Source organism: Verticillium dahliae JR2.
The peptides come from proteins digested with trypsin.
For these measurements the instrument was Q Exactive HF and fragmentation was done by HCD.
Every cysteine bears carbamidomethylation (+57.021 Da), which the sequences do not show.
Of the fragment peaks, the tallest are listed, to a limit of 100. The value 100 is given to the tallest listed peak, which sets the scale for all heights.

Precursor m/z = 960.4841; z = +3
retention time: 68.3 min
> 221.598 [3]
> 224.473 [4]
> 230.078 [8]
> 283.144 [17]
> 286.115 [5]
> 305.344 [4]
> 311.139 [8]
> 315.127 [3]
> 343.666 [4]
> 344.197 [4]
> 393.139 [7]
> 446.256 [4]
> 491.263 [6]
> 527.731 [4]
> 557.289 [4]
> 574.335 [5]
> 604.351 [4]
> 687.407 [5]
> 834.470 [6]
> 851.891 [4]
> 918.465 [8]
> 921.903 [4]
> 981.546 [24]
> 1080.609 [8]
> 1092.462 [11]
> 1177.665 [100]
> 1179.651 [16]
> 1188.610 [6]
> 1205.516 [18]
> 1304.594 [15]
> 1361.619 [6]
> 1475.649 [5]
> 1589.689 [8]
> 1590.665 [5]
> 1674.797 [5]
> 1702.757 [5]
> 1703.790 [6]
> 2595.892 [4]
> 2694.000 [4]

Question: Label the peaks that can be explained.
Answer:
- 446.256: y4
- 687.407: y6 +IQ
- 834.470: y7 +F
- 981.546: y8 +F
- 1080.609: y9 +V
- 1177.665: y10 +P
- 311.139: b2 +FY
- 1205.516: b10
- 1304.594: b11 +V
- 1361.619: b12 +G
- 1475.649: b13 +N
- 1589.689: b14 +N
- 1702.757: b15 +I
- 851.891: b15²⁺
- 557.289: y5-NH3
- 283.144: a2
- 286.115: int GNN
- 315.127: int QEG
- 344.197: int PVF
- 491.263: int PVFF
- 604.351: int PVFFI

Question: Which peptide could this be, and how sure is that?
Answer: FYTQEGNHDIVGNNIPVFFIQDAIK
Estimated confidence: 99%
Other contenders: none

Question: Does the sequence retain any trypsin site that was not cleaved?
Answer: Missed sites: 0.

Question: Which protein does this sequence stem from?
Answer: Catalase (BJF96_g3242, A0AA44WQD6), residues 167 to 191 (shared; other genes: 1).